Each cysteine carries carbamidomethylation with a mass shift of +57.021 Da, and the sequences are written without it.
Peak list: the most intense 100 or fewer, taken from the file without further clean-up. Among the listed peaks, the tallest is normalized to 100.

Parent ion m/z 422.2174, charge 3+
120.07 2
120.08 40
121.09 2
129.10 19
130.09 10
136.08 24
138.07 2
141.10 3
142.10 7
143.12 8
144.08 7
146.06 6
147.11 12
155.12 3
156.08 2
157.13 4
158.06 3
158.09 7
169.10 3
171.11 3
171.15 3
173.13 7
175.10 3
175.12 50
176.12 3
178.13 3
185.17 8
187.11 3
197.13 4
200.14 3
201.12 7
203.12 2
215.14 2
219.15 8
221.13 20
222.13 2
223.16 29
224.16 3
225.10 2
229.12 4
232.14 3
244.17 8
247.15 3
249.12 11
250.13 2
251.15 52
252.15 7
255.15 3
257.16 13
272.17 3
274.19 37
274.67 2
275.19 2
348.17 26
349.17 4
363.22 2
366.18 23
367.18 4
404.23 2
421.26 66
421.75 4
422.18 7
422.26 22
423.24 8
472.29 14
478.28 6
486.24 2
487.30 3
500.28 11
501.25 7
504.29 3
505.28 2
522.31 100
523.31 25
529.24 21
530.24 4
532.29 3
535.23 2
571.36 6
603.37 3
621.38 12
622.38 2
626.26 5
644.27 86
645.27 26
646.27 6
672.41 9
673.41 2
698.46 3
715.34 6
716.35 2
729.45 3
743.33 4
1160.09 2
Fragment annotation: 175.12 (y1), 274.19 (y2), 522.31 (y4), 621.38 (y5), 251.15 (b2), 366.18 (b3), 529.24 (b4), 644.27 (b5), 158.09 (y1-NH3), 257.16 (y2-NH3), 404.23 (y3-NH3), 504.29 (y4-H2O), 505.28 (y4-NH3), 603.37 (y5-H2O), 348.17 (b3-H2O), 626.26 (b5-H2O), 223.16 (a2), 501.25 (a4), 173.13 (int VT-CO), 201.12 (int VT), 219.15 (int FV-CO), 221.13 (int TF-CO), 229.12 (int LD), 247.15 (int FV), 249.12 (int TF), 120.08 (immonium F), 136.08 (immonium Y), 121.09 (immonium F isotope), 176.12 (y1 isotope), 222.13 (int TF-CO isotope), 224.16 (a2 isotope), 250.13 (int TF isotope), 252.15 (b2 isotope), 275.19 (y2 isotope), 349.17 (b3-H2O isotope), 367.18 (b3 isotope), 523.31 (y4 isotope), 530.24 (b4 isotope), 622.38 (y5 isotope), 645.27 (b5 isotope), 646.27 (b5 2nd isotope)
Matches:
- HLDYDVTFVR	99%
PTMs: none; Precursor error: +4.4 ppm; Protein match: Cysteine--tRNA ligase 2, cytoplasmic (At5g38830, B3LFA4); Protein positions: 62-71; Protein's organism: Arabidopsis thaliana; Neutral mass: 1263.630 Da; Order not fixed by the main ion series: H1-L2, T7-F8

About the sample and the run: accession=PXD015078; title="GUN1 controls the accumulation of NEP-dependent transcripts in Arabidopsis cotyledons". Organism: Arabidopsis thaliana. Proteins were cut into peptides with trypsin. What were the spectra measured on? Q Exactive.